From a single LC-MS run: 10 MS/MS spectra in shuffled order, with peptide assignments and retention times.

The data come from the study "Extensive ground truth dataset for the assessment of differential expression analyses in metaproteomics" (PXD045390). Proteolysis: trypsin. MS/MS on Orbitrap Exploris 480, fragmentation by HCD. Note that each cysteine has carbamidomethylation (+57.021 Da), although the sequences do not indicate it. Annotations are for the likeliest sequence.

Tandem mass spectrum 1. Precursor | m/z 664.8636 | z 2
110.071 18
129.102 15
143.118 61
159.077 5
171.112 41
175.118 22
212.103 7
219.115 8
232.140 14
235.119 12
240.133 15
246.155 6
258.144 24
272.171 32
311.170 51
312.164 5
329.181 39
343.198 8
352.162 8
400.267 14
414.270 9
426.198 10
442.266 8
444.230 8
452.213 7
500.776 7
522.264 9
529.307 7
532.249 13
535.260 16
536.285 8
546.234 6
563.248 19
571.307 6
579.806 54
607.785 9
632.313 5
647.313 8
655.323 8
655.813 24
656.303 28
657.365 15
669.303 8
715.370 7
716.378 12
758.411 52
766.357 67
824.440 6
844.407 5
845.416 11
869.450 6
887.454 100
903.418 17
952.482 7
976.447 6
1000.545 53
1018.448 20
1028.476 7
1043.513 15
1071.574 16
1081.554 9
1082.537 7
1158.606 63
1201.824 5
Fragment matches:
* 175.12 = y1
* 272.17 = y2
* 400.27 = y3
* 529.31 = y4
* 657.37 = y5
* 758.41 = y6
* 887.45 = y7
* 444.23 = y7^2
* 1000.55 = y8
* 500.78 = y8^2
* 1071.57 = y9
* 1158.61 = y10
* 579.81 = y10^2
* 171.11 = b2
* 258.14 = b3
* 329.18 = b4
* 442.27 = b5
* 571.31 = b6
* 869.45 = y7-18
* 240.13 = b3-18
* 311.17 = b4-18
* 143.12 = a2
* 414.27 = a5
* 159.08 = internal SA
Shortlist:
#1 AVSAIETQEKPR: 0.99
RT: 38.6 min

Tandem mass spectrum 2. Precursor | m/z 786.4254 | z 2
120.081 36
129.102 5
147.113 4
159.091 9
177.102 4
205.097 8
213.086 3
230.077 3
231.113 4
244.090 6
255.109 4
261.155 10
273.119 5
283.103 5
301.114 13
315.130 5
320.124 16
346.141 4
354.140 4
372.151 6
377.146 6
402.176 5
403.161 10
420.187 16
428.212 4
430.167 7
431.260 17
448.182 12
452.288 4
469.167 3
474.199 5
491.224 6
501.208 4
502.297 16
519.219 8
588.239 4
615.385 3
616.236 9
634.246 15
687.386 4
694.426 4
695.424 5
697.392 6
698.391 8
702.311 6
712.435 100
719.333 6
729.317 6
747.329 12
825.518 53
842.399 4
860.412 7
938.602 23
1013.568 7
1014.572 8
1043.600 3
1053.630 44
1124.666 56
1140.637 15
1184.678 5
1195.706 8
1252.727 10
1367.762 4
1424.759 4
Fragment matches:
* 147.11 = y1
* 261.16 = y2
* 431.26 = y4
* 502.30 = y5
* 615.39 = y6
* 712.44 = y7
* 825.52 = y8
* 938.60 = y9
* 1053.63 = y10
* 1124.67 = y11
* 1195.71 = y12
* 1252.73 = y13
* 1367.76 = y14
* 205.10 = b2
* 320.12 = b3
* 377.15 = b4
* 448.18 = b5
* 519.22 = b6
* 634.25 = b7
* 747.33 = b8
* 860.41 = b9
* 129.10 = y1-18
* 501.21 = b6-18
* 616.24 = b7-18
* 729.32 = b8-18
* 842.40 = b9-18
* 177.10 = a2
* 420.19 = a5
* 491.22 = a6
* 719.33 = a8
* 230.08 = internal GDG
* 244.09 = internal DGA
* 301.11 = internal GDGA
* 315.13 = internal DGAA
* 452.29 = internal PLAGL
* 120.08 = immonium F
Shortlist:
#1 FGDGAADILPLAGLNK: 0.99
RT: 117.6 min

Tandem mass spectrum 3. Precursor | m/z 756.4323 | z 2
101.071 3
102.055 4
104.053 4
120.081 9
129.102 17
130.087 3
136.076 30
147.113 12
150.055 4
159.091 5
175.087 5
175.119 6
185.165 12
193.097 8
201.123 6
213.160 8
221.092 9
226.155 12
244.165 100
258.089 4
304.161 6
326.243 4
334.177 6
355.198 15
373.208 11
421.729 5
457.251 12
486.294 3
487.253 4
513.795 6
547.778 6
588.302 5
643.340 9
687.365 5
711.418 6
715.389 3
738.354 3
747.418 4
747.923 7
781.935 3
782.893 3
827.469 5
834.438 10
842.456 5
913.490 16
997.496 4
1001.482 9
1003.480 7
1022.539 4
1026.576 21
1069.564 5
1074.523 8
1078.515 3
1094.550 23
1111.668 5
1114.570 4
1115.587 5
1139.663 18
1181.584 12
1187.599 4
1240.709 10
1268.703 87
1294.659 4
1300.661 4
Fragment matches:
* 147.11 = y1
* 244.17 = y2
* 373.21 = y3
* 486.29 = y4
* 711.42 = b6
* 842.46 = b7
* 421.73 = b7^2
* 913.49 = b8
* 457.25 = b8^2
* 1026.58 = b9
* 513.80 = b9^2
* 1139.66 = b10
* 1268.70 = b11
* 129.10 = y1-18
* 130.09 = y1-17
* 226.16 = y2-18
* 355.20 = y3-18
* 1111.67 = a10
* 1240.71 = a11
* 747.92 = parent-17^2
* 101.07 = immonium Q
* 102.06 = immonium E
* 104.05 = immonium M
Shortlist:
#1 RAEILQMALLEPK: 0.99
RT: 92.7 min

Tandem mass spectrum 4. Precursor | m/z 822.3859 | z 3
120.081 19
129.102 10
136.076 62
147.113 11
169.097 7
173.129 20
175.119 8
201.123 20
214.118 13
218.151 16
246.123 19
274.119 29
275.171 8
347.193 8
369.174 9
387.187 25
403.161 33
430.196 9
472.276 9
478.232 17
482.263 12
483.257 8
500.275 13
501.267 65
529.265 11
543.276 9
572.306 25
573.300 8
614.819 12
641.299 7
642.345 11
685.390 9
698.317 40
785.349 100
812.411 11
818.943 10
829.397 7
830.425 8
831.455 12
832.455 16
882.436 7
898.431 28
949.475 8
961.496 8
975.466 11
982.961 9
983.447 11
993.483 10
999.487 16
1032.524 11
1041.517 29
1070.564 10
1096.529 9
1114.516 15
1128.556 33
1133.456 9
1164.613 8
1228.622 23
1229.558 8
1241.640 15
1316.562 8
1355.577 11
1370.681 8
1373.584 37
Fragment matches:
* 147.11 = y1
* 218.15 = y2
* 347.19 = y3
* 478.23 = y4
* 641.30 = y5
* 698.32 = y6
* 785.35 = y7
* 898.43 = y8
* 999.49 = y9
* 1114.52 = y10
* 1316.56 = y12
* 1373.58 = y13
* 214.12 = b2
* 529.27 = b5
* 642.35 = b6
* 830.43 = b8
* 993.48 = b9
* 129.10 = y1-18
* 201.12 = y2-17
* 1355.58 = y13-18
* 812.41 = b8-18
* 975.47 = b9-18
* 430.20 = internal NSDL
* 136.08 = immonium Y
Shortlist:
#1 VNSDLLTSYVGSDDTISGYMEAK: 0.99
Another precursor seems to contribute: TVADIPGVDGPSYCAEFLAPEQK (3+, m/z 822.06): y2 275.17, b4 387.19, y4 501.27, y5 572.31, y6 685.39, y7 832.46, y8 961.50
RT: 116.1 min

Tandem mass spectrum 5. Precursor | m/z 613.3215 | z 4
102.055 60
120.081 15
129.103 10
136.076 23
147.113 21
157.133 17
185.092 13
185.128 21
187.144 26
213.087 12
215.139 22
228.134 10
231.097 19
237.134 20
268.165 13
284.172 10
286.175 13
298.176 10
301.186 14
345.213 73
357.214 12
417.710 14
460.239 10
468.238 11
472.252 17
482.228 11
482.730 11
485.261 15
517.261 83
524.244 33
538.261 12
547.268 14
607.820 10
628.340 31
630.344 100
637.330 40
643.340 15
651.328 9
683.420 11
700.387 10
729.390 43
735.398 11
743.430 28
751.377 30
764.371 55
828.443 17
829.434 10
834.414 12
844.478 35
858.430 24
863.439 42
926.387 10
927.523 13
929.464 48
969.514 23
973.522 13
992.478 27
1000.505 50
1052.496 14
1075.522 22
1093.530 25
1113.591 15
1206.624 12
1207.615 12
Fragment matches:
* 147.11 = y1
* 284.17 = y2
* 472.25 = y4
* 628.34 = y6
* 729.39 = y7
* 858.43 = y8
* 929.46 = y9
* 1000.51 = y10
* 1113.59 = y11
* 607.82 = y12^2
* 643.34 = y13^2
* 735.40 = y15^2
* 237.13 = b2
* 524.24 = b5
* 637.33 = b6
* 751.38 = b7
* 1052.50 = b10
* 129.10 = y1-18
* 834.41 = b8-18
* 417.71 = b8-18^2
* 482.23 = b9-18^2
* 482.73 = b9-17^2
* 1075.52 = b22-17^2
* 268.17 = internal LAT-18
* 286.18 = internal LAT
* 357.21 = internal ALAT
* 102.06 = immonium E
Shortlist:
#1 VHATDINTEALATLAAETGVSTHK: 0.99
Another precursor seems to contribute: YFRPAEVETLLGDPTK (3+, m/z 612.66): y3 345.21, y4 460.24, y5 517.26, y6 630.34, y7 743.43, b6 764.37, y8 844.48, b7 863.44, y9 973.52, b8 992.48, b9 1093.53
RT: 95.6 min

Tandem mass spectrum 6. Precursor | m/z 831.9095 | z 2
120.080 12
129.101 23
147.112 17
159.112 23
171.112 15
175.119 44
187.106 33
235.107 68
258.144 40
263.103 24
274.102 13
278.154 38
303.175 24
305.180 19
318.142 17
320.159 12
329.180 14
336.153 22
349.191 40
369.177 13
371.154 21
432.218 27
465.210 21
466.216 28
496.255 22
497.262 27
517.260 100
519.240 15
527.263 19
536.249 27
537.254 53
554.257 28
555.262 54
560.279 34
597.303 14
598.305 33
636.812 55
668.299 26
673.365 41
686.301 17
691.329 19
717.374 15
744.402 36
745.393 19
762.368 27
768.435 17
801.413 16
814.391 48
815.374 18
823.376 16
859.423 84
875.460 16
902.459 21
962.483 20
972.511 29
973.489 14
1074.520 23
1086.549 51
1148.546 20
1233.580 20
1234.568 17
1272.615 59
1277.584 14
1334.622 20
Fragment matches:
* 175.12 = y1
* 303.18 = y2
* 432.22 = y3
* 560.28 = y4
* 673.37 = y5
* 744.40 = y6
* 859.42 = y7
* 972.51 = y8
* 1086.55 = y9
* 1233.58 = y10
* 1334.62 = y11
* 187.11 = b2
* 258.14 = b3
* 329.18 = b4
* 159.11 = a2
Shortlist:
#1 SVAATM[Oxidation]NLDALQEQR: 0.99
RT: 71.5 min

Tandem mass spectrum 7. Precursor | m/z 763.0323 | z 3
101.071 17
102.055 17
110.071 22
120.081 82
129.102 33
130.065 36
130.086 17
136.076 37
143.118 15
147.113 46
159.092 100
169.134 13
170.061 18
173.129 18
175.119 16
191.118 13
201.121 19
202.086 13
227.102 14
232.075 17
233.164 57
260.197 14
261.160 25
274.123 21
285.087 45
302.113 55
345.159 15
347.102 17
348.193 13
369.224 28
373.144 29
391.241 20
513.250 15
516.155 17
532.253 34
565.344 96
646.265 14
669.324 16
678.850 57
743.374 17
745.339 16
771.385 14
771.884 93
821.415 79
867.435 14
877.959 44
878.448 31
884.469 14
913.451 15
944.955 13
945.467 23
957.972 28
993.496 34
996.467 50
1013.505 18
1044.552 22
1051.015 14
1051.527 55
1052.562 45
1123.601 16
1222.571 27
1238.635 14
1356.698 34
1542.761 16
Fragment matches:
* 147.11 = y1
* 260.20 = y2
* 391.24 = y3
* 1044.55 = y9
* 1356.70 = y12
* 678.85 = y12^2
* 743.37 = y13^2
* 1542.76 = y14
* 771.88 = y14^2
* 821.42 = y15^2
* 877.96 = y16^2
* 957.97 = y17^2
* 993.50 = y18^2
* 1051.02 = y19^2
* 302.11 = b2
* 646.27 = b5
* 745.34 = b6
* 129.10 = y1-18
* 130.09 = y1-17
* 274.12 = a2
* 345.16 = a3
* 227.10 = internal EP
* 232.08 = internal AC
* 347.10 = internal DAC
* 102.06 = immonium E
* 159.09 = immonium W
Shortlist:
#1 WDACLVGEPTNPDRLGDMIK: 0.99
Another precursor seems to contribute: ARGPDLDAAEPEPVAGGIPDVSGESVPVPPR (4+, m/z 763.64): y1 175.12, y3 369.22, y5 565.34, b9 867.44, b12 1222.57, y12 1238.64
RT: 102.6 min

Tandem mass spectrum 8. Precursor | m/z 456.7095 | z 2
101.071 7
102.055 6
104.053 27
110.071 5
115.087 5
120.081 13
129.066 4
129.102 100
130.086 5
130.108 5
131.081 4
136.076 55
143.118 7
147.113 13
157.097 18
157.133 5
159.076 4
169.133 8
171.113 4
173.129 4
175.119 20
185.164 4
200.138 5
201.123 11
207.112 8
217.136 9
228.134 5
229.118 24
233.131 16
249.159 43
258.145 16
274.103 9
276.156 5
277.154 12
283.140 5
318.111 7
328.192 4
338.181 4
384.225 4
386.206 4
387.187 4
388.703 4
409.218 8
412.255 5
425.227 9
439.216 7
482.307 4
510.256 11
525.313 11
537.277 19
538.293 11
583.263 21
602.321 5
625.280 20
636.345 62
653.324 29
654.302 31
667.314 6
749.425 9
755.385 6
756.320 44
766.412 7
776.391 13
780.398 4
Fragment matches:
* 147.11 = y1
* 276.16 = y2
* 439.22 = y3
* 510.26 = y4
* 625.28 = y5
* 756.32 = y6
* 157.10 = b2
* 130.09 = y1-17
* 258.15 = y2-18
* 129.10 = a2
* 318.11 = internal MDA
* 102.06 = immonium E
* 104.05 = immonium M
* 136.08 = immonium Y
Shortlist:
#1 GVMDAYEK: 0.99
Another precursor seems to contribute: YIVQYAR (2+, m/z 456.75): y1 175.12, b2 277.15, y3 409.22, y4 537.28, y5 636.35, y6 749.43
RT: 53.4 min

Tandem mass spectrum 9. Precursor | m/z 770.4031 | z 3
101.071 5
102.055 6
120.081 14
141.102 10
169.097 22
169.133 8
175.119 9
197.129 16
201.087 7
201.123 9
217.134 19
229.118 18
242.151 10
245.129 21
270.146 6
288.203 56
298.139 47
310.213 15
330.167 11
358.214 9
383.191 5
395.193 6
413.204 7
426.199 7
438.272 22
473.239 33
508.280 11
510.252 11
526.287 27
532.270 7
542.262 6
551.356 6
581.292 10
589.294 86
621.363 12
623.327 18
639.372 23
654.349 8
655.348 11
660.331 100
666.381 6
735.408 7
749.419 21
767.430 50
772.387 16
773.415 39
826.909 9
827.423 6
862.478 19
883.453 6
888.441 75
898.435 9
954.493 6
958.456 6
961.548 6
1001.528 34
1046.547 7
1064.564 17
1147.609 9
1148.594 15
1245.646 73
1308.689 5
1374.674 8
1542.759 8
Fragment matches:
* 175.12 = y1
* 288.20 = y2
* 532.27 = y4
* 589.29 = y5
* 660.33 = y6
* 773.42 = y7
* 888.44 = y8
* 1001.53 = y9
* 1148.59 = y10
* 1245.65 = y11
* 623.33 = y11^2
* 229.12 = b2
* 330.17 = b3
* 526.29 = b5
* 639.37 = b6
* 767.43 = b7
* 1064.56 = b10
* 1308.69 = b12
* 883.45 = y16-18^2
* 508.28 = b5-18
* 621.36 = b6-18
* 749.42 = b7-18
* 1046.55 = b10-18
* 201.12 = a2
* 141.10 = internal PA-28
* 169.10 = internal PA
* 169.13 = internal PV-28
* 197.13 = internal PV
* 201.09 = internal AE
* 217.13 = internal PF-28
* 242.15 = internal IQ
* 245.13 = internal PF
* 298.14 = internal PAE
* 310.21 = internal PVI
* 358.21 = internal PFL
* 395.19 = internal PAEP
* 413.20 = internal DTPV
* 426.20 = internal QPAE
* 438.27 = internal PVIQ
* 473.24 = internal PFLD
* 542.26 = internal PAEPF
* 655.35 = internal PAEPFL
* 101.07 = immonium Q
* 102.06 = immonium E
* 120.08 = immonium F
Shortlist:
#1 IDTPVIQPAEPFLDIAGEDLR: 0.99
RT: 124.2 min

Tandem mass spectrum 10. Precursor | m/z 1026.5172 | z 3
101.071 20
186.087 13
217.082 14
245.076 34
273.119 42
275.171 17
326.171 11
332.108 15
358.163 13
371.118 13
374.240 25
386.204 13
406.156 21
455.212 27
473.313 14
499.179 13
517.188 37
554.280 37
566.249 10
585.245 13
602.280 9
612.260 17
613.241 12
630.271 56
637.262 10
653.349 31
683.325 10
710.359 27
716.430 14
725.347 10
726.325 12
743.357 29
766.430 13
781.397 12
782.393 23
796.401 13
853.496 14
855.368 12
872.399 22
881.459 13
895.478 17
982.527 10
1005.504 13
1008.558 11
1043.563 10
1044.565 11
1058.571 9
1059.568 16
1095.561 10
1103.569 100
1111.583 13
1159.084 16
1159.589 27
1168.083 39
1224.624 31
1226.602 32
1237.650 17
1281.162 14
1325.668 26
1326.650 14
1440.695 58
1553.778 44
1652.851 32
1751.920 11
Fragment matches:
* 275.17 = y2
* 374.24 = y3
* 473.31 = y4
* 716.43 = y7
* 853.50 = y8
* 982.53 = y9
* 1111.58 = y10
* 1226.60 = y11
* 1325.67 = y12
* 1440.70 = y13
* 1553.78 = y14
* 1652.85 = y15
* 1751.92 = y16
* 1005.50 = y18^2
* 1103.57 = y20^2
* 1168.08 = y21^2
* 1224.62 = y22^2
* 1281.16 = y23^2
* 245.08 = b2
* 332.11 = b3
* 517.19 = b5
* 630.27 = b6
* 743.36 = b7
* 872.40 = b8
* 1159.08 = y21-18^2
* 371.12 = b4-18
* 499.18 = b5-18
* 612.26 = b6-18
* 613.24 = b6-17
* 725.35 = b7-18
* 726.33 = b7-17
* 855.37 = b8-17
* 217.08 = a2
* 602.28 = a6
* 186.09 = internal GQ
* 273.12 = internal SGQ
* 326.17 = internal EPV
* 358.16 = internal VEE
* 386.20 = internal SGQL
* 455.21 = internal EPVE
* 554.28 = internal PVEEV
* 653.35 = internal PVEEVV
* 101.07 = immonium Q
* 1159.59 = y21-18^2+i
Shortlist:
#1 DESGQLLEPVEEVVIDVDEEHSGVVVQK: 0.90
RT: 122.0 min